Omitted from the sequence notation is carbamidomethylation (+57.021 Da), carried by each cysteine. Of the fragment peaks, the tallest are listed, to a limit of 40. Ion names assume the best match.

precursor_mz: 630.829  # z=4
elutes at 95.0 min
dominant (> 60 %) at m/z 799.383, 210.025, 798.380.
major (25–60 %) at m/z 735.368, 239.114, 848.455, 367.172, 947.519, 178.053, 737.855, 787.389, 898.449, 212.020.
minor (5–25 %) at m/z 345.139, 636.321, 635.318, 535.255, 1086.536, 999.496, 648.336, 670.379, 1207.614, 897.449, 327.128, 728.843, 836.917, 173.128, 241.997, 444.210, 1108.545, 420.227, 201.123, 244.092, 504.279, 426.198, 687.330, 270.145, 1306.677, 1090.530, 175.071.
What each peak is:
- y(6), 735.37
- b(2), 239.11
- y(7), 848.46
- b(3), 367.17
- y(8), 947.52
- b(14)(2+), 737.86
- b(15)(2+), 787.39
- y(4), 535.26
- y(5), 648.34
- b(14)-18(2+), 728.84
- b(16)(2+), 836.92
- y(3), 420.23
- b(13)(2+), 687.33
- internal PTA, 270.15
Peptide: THQPESPTARPGNTVVLSIDCLK
Certainty: 0.90
Runners-up: n/a
Molecular formula: C107H178N32O36S
Theoretical neutral mass: 2519.2802 Da
Bond coverage: 10 of 22
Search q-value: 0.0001
Order not shown by the fragments: T1-H2, P4-N13, C21-K23

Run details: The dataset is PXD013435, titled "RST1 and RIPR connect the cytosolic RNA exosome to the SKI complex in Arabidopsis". Organism of origin: Arabidopsis thaliana. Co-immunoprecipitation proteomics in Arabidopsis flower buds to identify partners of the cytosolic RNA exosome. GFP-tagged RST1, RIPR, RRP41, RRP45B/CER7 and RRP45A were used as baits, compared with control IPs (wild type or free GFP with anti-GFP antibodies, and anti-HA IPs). Flower buds lysed in Tris/NaCl/Triton buffer; anti-GFP (or anti-HA control) magnetic microbead IP on MACS columns; on-bead elution, trypsin digestion; nanoLC-MS/MS on EASY-nLC 1000 with Q Exactive Plus. Sample conditions: strain: Col-0; material: flower buds. For digestion, trypsin was used.